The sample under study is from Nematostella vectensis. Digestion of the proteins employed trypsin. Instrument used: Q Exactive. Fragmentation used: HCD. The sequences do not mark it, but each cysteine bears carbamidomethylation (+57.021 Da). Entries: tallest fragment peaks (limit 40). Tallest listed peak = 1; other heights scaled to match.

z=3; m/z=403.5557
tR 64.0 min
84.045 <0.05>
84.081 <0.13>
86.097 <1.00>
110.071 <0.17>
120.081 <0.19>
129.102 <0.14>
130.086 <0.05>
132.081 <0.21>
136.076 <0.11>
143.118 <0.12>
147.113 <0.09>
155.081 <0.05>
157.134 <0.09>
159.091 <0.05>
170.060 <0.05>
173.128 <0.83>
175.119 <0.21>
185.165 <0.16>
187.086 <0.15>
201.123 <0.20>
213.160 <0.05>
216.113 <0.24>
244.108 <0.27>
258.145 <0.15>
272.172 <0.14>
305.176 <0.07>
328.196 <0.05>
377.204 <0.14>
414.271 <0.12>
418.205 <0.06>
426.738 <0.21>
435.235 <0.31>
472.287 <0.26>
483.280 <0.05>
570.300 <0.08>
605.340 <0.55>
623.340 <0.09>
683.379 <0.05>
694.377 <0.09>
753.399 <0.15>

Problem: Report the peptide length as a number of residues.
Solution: 11 amino acid residues.

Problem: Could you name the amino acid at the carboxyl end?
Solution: Arginine, symbol R.

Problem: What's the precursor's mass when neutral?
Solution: 1207.645 Da, which is the difference m/z − 1.00728 multiplied by 3.

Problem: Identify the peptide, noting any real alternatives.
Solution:
- GWIVGSHPSLR (confidence 0.99)

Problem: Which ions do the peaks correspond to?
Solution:
* 86.097 = immonium L/I
* 110.071 = immonium H
* 159.091 = immonium W
* 175.119 = y1
* 216.113 = a2
* 244.108 = b2
* 305.176 = y5^2
* 377.204 = y7^2
* 426.738 = y8^2
* 435.235 = internal HPSL
* 472.287 = y4
* 483.280 = y9^2
* 753.399 = y7

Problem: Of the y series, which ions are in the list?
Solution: y1, y4, y5, y7, y8 and y9.

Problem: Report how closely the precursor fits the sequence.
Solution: Theoretical m/z = 403.5560, thus error = -0.8 ppm.

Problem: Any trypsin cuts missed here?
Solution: No missed cleavages.

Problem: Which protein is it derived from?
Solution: UMOD/GP2/OIT3-like D8C domain-containing protein (NEMVEDRAFT_v1g200034, A7RP96), residues 240 to 250 (shared; other genes: 4).